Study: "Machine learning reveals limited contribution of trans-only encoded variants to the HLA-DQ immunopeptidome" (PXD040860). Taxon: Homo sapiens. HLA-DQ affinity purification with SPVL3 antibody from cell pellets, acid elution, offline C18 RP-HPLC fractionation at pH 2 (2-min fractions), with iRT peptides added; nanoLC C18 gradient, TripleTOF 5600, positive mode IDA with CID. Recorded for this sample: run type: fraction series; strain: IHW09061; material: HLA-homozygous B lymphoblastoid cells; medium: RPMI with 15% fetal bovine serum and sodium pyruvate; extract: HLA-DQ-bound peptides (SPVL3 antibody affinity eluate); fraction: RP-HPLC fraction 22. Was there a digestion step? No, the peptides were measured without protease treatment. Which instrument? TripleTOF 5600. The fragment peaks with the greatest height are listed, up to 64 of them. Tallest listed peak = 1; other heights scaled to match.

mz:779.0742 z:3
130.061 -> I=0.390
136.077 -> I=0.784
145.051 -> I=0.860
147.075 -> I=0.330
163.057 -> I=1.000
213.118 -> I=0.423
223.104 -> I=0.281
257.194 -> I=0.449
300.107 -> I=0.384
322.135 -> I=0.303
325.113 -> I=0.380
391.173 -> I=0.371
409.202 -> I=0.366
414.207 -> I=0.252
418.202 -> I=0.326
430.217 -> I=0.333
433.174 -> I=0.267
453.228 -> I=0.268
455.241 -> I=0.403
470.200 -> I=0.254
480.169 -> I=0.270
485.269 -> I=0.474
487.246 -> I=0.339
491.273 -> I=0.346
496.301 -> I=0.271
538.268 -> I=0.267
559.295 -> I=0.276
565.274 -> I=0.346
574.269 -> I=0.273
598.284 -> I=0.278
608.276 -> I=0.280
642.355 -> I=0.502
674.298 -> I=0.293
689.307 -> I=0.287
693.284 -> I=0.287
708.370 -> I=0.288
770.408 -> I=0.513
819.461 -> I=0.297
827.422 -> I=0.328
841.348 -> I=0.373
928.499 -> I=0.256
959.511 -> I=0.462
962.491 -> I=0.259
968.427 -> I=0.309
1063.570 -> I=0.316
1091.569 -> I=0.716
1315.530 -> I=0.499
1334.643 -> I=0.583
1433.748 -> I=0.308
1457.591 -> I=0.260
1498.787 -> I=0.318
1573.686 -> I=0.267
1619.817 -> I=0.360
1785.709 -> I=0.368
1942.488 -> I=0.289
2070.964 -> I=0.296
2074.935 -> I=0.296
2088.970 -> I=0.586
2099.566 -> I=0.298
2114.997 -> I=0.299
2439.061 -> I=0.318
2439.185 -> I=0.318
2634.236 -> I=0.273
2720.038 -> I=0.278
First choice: DISRGLQGTYQDVGSLNIGDVQ
Certainty: 0.90
Alternative assignments: -
PTMs: none
Chemical formula: C98H159N29O37
Error: +23.8 ppm
Intensity explained: 30%
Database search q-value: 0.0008
Protein match: B-cell antigen receptor complex-associated protein alpha chain (CD79A, P11912)
Position in protein: 201-222
Protein's organism: Homo sapiens
Order not fixed by the main ion series: D1-L6, Q11-D12, G14-I18, G19-V21
Peaks accounted for: 147.075 = y1 +Q, 418.202 = y4 +GDV, 642.355 = b6, 770.408 = b7 +Q, 827.422 = b8 +G, 414.207 = b8^2+, 928.499 = b9 +T, 1091.569 = b10 +Y, 1334.643 = b12 +QD, 1433.748 = b13 +V, 959.511 = b18^2+, 2088.970 = y20-18, 455.241 = b4-17, 708.370 = b13-18^2+, 1063.570 = a10, 136.077 = imm(Y)